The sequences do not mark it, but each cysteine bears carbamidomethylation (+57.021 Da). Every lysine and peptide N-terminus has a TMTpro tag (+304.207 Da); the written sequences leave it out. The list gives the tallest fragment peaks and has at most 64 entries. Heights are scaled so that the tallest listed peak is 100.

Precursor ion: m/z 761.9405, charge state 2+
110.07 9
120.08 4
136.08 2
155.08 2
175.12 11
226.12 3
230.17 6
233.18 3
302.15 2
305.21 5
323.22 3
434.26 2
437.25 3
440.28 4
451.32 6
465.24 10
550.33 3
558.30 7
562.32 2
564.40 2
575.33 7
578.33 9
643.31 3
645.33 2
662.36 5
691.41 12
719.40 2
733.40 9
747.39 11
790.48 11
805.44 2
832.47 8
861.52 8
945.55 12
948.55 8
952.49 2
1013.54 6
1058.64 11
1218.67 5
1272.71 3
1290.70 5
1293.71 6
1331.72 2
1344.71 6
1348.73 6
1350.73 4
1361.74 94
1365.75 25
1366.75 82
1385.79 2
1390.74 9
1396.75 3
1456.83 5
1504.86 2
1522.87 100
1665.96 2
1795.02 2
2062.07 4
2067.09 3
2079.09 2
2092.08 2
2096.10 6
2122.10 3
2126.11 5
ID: CILVASPGFVR
Confidence: 99%
Lower-ranked matches: -
Elemental formula: C63[13C]7H116N16[15N]2O17S
Calculated monoisotopic mass: 1521.8662 Da
Error: +0.2 ppm
Intensity explained: 41%
Backbone bonds with an ion: 7 of 10
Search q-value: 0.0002
Species: Rattus norvegicus
Fragment annotation: 120.08 (immonium F) | 175.12 (y1) | 302.15 (int. PGF) | 305.21 (tag ion) | 437.25 (a1) | 465.24 (b1) | 550.33 (a2) | 558.30 (y5-NH3) | 575.33 (y5) | 578.33 (b2) | 645.33 (y6-NH3) | 662.36 (y6) | 691.41 (b3) | 733.40 (y7) | 790.48 (b4) | 832.47 (y8) | 861.52 (b5) | 945.55 (y9) | 948.55 (b6) | 1058.64 (y10) | 1522.87 (precursor)

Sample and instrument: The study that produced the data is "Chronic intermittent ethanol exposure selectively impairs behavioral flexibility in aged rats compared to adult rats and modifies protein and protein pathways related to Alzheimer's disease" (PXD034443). Species of origin: Rattus norvegicus. Sample details: material: hippocampus; time: young adult (8 weeks old at start); tmt mix: ethanol gavage and water gavage rats; fraction: 16. enzyme=trypsin. Instrument | Q Exactive HF.